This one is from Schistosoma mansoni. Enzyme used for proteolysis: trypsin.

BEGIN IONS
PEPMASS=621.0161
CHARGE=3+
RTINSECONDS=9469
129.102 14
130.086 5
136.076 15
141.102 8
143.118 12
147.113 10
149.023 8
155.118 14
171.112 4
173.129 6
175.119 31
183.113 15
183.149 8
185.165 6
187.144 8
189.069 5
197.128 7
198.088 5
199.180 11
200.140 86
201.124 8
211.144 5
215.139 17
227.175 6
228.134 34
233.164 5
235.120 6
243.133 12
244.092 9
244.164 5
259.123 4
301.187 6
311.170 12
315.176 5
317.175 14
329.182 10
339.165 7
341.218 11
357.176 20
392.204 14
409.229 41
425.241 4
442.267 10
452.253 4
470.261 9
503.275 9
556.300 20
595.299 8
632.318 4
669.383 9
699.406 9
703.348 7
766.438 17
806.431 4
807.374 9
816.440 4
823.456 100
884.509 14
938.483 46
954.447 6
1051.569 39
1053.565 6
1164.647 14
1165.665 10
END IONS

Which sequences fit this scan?
NIIEGGIILDGPLFPHR (confidence 0.99)

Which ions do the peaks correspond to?
143.118 -> internal GI-CO; 171.112 -> internal GI; 175.119 -> y1; 183.149 -> internal PL-CO; 199.180 -> internal II-CO; 200.140 -> a2; 211.144 -> internal PL; 215.139 -> internal IE-CO; 227.175 -> internal II; 228.134 -> b2; 235.120 -> internal PH; 243.133 -> internal IE; 244.092 -> internal EGG; 341.218 -> b3; 357.176 -> internal IEGG; 392.204 -> y3-NH3; 409.229 -> y3; 442.267 -> a4; 452.253 -> b4-H2O; 470.261 -> b4; 556.300 -> y4; 669.383 -> y5; 766.438 -> y6; 806.431 -> y7-NH3; 823.456 -> y7; 938.483 -> y8; 1051.569 -> y9; 1164.647 -> y10

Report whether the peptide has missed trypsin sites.
Missed cleavages: none.

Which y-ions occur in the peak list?
y1, y3, y4, y5, y6, y7, y8, y9 and y10.